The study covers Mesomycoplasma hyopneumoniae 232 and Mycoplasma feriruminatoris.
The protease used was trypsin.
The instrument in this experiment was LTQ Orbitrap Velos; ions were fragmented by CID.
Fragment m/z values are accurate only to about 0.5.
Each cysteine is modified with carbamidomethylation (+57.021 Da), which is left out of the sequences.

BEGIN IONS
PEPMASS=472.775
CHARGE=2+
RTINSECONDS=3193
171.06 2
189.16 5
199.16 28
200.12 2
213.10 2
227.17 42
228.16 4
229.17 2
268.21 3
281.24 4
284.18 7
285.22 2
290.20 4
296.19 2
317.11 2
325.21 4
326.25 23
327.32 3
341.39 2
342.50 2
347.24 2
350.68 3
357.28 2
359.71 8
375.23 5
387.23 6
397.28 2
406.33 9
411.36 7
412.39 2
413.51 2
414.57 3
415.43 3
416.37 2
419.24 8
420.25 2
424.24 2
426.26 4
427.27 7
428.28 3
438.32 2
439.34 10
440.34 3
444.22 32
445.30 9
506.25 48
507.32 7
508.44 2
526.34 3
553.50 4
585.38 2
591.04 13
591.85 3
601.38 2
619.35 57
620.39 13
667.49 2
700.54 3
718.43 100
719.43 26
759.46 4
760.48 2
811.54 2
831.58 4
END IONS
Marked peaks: 199.16: a2; 227.17: b2; 290.20: y2; 326.25: b3; 359.71: y6++; 406.33: b7++; 411.36: a4; 419.24: y3; 420.25: y3 isotope; 439.34: b4; 440.34: b4 isotope; 506.25: y4; 507.32: y4 isotope; 526.34: b5; 619.35: y5; 620.39: y5 isotope; 718.43: y6; 719.43: y6 isotope; 811.54: b7; 831.58: y7
Plausible peptides: {"ILVLSERD": 0.99}
Modified residues: none
Elemental formula: C41H73N11O14
Theoretical neutral mass: 943.5338 Da
Explained intensity: 70%
From protein: Glyceraldehyde-3-phosphate dehydrogenase (gap, Q602B4)
Position in protein: 77-84
Protein's organism: Mesomycoplasma hyopneumoniae
Cleavage: one end was not made by the enzyme
Order not shown by the fragments: none